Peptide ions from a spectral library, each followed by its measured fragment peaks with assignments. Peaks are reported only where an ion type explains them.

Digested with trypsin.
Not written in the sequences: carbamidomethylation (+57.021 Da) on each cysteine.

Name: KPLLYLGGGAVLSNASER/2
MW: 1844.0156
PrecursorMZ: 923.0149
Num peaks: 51
136.08 9 Imm-Y
173.13 4 int LS-CO
175.12 16 y1
183.15 8 int PL-CO
185.16 2 int VL-CO
186.09 1 int NA
201.12 3 int LS
211.14 14 int PL
213.16 2 int VL
226.15 14 b2
227.17 2 int LL
228.13 2 int LGG
249.16 5 int LY-CO
277.15 2 int LY
321.23 20 b3-H2O
322.21 1 b3-NH3
324.23 20 int PLL
339.24 16 b3
390.24 2 int LLY
391.20 1 y3
424.33 5 a4
434.31 6 b4-H2O
452.32 29 b4
487.29 12 int PLLY
576.27 1 y5
587.39 4 a5
600.38 5 int PLLYL
615.38 27 b5
663.30 10 y6
700.47 6 a6
728.47 29 b6
776.39 9 y7
785.49 5 b7
842.51 1 b8
849.96 2 y17-H2O^2
858.97 9 y17^2
875.46 8 y8
899.53 2 b9
914.01 45 prec-H2O^2
946.49 5 y9
970.56 2 b10
1003.52 12 y10
1060.54 21 y11
1069.64 3 b11
1117.56 100 y12
1182.71 5 b12
1230.64 65 y13
1393.71 51 y14
1506.79 26 y15
1619.87 12 y16
1716.93 9 y17
Certainty: 0.99